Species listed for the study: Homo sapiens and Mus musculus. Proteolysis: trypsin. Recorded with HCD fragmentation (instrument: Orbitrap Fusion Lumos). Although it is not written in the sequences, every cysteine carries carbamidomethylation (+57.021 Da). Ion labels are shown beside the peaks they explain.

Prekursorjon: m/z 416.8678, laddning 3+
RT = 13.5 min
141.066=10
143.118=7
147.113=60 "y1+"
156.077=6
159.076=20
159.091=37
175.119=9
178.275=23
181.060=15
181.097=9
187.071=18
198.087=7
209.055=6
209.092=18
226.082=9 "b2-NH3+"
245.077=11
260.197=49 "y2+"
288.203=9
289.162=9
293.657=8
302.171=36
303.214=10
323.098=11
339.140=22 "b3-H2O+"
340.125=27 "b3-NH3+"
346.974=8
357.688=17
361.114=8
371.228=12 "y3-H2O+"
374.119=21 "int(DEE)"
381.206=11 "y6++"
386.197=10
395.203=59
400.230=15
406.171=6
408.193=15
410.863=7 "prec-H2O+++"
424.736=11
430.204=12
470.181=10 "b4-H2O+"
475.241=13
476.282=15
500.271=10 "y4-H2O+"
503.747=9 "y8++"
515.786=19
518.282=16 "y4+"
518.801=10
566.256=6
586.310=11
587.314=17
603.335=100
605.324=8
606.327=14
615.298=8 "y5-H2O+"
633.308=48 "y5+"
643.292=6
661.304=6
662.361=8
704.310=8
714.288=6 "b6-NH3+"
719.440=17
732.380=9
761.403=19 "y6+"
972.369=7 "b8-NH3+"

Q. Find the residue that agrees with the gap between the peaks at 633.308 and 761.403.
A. The spacing comes out at 128.095. That corresponds to lysine (K), residue mass 128.095.

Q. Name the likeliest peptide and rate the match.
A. QNNMKDEEIK 99%